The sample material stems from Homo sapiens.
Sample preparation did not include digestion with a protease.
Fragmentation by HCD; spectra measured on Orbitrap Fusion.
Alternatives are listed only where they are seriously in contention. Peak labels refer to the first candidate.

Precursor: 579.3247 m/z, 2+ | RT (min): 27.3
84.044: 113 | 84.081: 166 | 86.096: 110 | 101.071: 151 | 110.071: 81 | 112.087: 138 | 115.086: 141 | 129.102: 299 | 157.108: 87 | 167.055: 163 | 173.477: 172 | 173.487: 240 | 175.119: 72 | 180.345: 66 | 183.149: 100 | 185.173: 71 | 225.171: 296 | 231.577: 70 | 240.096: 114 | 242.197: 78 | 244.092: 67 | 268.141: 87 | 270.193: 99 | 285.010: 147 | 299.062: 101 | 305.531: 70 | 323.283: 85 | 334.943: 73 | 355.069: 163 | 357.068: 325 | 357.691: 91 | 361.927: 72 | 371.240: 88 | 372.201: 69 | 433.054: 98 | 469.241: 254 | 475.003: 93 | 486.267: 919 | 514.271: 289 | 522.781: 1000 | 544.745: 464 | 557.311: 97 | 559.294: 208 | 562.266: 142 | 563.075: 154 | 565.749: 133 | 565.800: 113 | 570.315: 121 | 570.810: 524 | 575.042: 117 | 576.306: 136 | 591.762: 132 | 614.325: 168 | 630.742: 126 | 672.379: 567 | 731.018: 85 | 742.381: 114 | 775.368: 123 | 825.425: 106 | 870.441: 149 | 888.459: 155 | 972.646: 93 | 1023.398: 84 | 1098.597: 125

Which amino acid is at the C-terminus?
Leucine or isoleucine (L/I)

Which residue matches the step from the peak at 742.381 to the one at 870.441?
A residue mass of 128.059, that of glutamine (Q), matches the observed gap of 128.060.

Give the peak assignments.
672.379: y5, 888.459: y7, 270.193: b2, 371.240: b3, 486.267: b4, 614.325: b5, 742.381: b6, 870.441: b7, 469.241: b4-NH3, 242.197: a2, 570.315: precursor-H2O++, 570.810: precursor-NH3++, 84.044: imm. Q-NH3, 86.096: imm. L/I, 101.071: imm. Q, 112.087: imm. R-NH3

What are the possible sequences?
RLTDQQQRL
Assignment confidence: 0.99

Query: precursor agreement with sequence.
The deviation from the calculated m/z of 579.3229 is +3.1 ppm.

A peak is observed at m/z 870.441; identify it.
Assignment for m/z 870.441: b7, i.e. the first 7 residues (RLTDQQQ), charge 1+.